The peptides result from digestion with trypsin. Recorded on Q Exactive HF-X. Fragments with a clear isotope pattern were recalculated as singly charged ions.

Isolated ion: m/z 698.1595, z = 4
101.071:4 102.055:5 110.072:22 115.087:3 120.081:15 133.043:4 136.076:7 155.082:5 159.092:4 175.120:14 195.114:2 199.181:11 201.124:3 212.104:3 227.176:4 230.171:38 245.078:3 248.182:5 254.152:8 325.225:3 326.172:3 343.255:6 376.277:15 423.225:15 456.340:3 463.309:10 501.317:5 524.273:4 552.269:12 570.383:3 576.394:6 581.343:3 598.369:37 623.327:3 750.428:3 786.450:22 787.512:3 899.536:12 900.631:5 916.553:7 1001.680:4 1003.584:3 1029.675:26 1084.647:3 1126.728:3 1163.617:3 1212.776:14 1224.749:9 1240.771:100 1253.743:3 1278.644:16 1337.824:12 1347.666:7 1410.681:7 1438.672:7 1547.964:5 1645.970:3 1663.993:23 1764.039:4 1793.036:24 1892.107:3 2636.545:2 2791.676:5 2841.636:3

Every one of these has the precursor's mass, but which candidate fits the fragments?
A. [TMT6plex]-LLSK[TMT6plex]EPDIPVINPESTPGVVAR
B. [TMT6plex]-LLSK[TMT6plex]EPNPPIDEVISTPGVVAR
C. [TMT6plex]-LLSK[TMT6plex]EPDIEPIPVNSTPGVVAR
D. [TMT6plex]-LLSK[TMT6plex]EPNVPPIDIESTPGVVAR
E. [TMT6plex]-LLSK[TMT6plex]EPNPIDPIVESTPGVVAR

Choose B, [TMT6plex]-LLSK[TMT6plex]EPNPPIDEVISTPGVVAR.

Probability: 99%
Fragment matches: E immonium at 102.055 | int(PG) at 155.082 | y1+ at 175.120 | int(PP) at 195.114 | int(LS) at 201.124 | int(PN) at 212.104 | intact tag at 230.171 | int(DE) at 245.078 | int(PGV) at 254.152 | int(PID) at 326.172 | b1+ at 343.255 | int(PPID) at 423.225 | b2+ at 456.340 | y5+ at 501.317 | int(PPIDE) at 552.269 | y6-NH3+ at 581.343 | y6+ at 598.369 | y8+ at 786.450 | y9+ at 899.536 | b4+ at 900.631 | a5+ at 1001.680 | b5+ at 1029.675 | b6+ at 1126.728 | a7+ at 1212.776 | b7+ at 1240.771 | b8+ at 1337.824 | b10+ at 1547.964 | b11-NH3+ at 1645.970